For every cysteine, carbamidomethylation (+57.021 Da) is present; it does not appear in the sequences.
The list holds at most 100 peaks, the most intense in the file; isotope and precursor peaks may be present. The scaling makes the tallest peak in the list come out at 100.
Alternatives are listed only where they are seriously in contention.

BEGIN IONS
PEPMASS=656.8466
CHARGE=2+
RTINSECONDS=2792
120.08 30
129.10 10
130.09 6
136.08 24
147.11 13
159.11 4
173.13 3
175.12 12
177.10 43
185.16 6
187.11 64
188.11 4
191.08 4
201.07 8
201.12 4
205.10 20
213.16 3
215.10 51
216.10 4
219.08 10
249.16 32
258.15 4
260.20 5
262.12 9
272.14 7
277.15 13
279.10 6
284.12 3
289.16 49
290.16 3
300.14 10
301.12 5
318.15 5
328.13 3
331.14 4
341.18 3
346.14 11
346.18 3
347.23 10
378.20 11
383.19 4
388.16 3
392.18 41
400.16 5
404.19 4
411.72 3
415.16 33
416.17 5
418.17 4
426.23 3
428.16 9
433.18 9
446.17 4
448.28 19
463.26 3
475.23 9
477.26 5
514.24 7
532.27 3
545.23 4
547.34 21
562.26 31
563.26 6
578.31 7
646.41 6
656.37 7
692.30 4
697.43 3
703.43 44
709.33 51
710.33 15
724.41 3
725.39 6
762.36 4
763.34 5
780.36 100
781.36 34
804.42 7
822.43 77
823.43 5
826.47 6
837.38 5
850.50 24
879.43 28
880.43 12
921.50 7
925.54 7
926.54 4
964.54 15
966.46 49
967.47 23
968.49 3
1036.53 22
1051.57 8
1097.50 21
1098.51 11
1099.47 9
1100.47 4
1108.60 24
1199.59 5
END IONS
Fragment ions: 120.08 Imm-F, 129.10 y1-H2O, 130.09 y1-NH3, 147.11 y1, 177.10 a2, 205.10 b2, 260.20 y2, 262.12 b3, 331.14 b4-H2O, 347.23 y3, 446.17 b5-NH3, 448.28 y4, 547.34 y5, 646.41 y6, 703.43 y7, 850.50 y8, 964.54 y9, 966.46 b10, 967.47 b10 isotope, 1051.57 y10, 1108.60 y11
Plausible peptides: {"GFGSNFGVVTSLK": "99%"}
Modified residues: none; Formula: C60H93N15O18; Calculated monoisotopic mass: 1311.6823 Da; Error: -2.8 ppm; Matched intensity: 27%; Cleavages seen: 11 of 12; Measured neutral mass: 1311.679 Da; Residues whose order the peaks leave open: G1-F2

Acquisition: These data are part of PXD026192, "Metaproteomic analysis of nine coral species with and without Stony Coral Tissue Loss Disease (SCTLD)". The sample: organism: Dichocoenia stokesii; material: coral nubbin (tissue with skeleton). Proteins were subjected to digestion with trypsin. Instrument for these spectra: Orbitrap Fusion Lumos.